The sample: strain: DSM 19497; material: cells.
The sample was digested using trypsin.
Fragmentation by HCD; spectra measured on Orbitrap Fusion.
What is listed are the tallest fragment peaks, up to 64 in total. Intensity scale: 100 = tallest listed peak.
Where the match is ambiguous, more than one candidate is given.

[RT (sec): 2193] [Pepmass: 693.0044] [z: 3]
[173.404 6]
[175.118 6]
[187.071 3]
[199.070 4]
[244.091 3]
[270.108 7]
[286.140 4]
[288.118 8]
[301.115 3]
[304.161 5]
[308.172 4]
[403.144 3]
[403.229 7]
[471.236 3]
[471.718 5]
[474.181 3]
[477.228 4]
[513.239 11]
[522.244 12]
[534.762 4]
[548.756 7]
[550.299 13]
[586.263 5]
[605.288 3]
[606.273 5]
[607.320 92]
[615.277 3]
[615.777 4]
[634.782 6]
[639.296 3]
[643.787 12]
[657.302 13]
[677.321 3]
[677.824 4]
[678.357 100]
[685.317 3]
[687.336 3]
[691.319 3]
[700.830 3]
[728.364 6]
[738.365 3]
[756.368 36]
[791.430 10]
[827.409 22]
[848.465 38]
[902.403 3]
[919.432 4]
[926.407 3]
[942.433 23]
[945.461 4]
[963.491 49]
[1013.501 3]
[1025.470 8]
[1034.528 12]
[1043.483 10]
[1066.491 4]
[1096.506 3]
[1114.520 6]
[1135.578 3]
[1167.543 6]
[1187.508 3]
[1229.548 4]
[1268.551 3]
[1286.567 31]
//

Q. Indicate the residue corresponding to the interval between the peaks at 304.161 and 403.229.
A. The gap equals 99.068 and corresponds to valine (V), which has a residue mass of 99.068.

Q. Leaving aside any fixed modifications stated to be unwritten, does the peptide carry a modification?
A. Nope.

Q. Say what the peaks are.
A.
mz,ion
175.118,y1 +R
304.161,y2 +E
403.229,y3 +V
550.299,y4 +F
607.320,y5 +G
678.357,y6 +A
848.465,y8 +GL
963.491,y9 +D
1034.528,y10 +A
1135.578,y11 +T
308.172,b3 +GLH
471.236,b4 +Y
586.263,b5 +D
657.302,b6 +A
756.368,b7 +V
827.409,b8 +A
942.433,b9 +D
471.718,b9++
1043.483,b10 +T
522.244,b10++
1114.520,b11 +A
1229.548,b12 +D
615.277,b12++
1286.567,b13 +G
643.787,b13++
639.296,b6-H2O
738.365,b7-H2O
1025.470,b10-H2O
513.239,b10-H2O++
1096.506,b11-H2O
548.756,b11-H2O++
606.273,b12-H2O++
1268.551,b13-H2O
634.782,b13-H2O++
691.319,b14-H2O++
687.336,prec-NH3+++
187.071,internal-DA
244.091,internal-ADG
270.108,internal-ADT-H2O
286.140,internal-DAV
288.118,internal-ADT
403.144,internal-DTAD
615.777,b12++ iso1

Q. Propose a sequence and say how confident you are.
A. GLHYDAVADTADGLAGFVER [near certain]

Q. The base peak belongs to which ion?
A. The peak at m/z 678.357 is y6: the last 6 residues (AGFVER), charge 1+.

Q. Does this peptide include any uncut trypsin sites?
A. Missed sites: 0.